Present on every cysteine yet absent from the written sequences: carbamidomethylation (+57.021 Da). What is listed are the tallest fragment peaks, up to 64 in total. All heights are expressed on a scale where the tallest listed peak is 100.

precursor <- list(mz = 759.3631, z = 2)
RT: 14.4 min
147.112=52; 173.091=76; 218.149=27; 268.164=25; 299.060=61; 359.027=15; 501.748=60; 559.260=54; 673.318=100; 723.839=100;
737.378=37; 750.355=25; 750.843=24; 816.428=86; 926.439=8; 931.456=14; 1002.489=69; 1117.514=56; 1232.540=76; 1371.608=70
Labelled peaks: 147.112 y1, 218.149 y2, 816.428 y7, 931.456 y8, 1002.489 y9, 501.748 y9++, 1117.514 y10, 559.260 y10++, 1232.540 y11, 673.318 y12++, 723.839 y13++, 173.091 b2, 1371.608 b13, 268.164 b3-H2O, 750.355 parent-H2O++, 750.843 parent-NH3++
Candidate: ATLDDADQNREAAK (confidence 99%)
Elemental formula: C60H100N20O26 | Monoisotopic mass: 1516.7118 Da | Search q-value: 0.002 | Measured neutral mass: 1516.712 Da | Order not fixed by the main ion series: Q8-A12

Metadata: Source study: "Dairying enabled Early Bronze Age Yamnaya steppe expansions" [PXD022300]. Sample details: organism: Homo sapiens; material: dental calculus (ancient). The protein sample was treated with trypsin for digestion. Spectrometer: Q Exactive HF.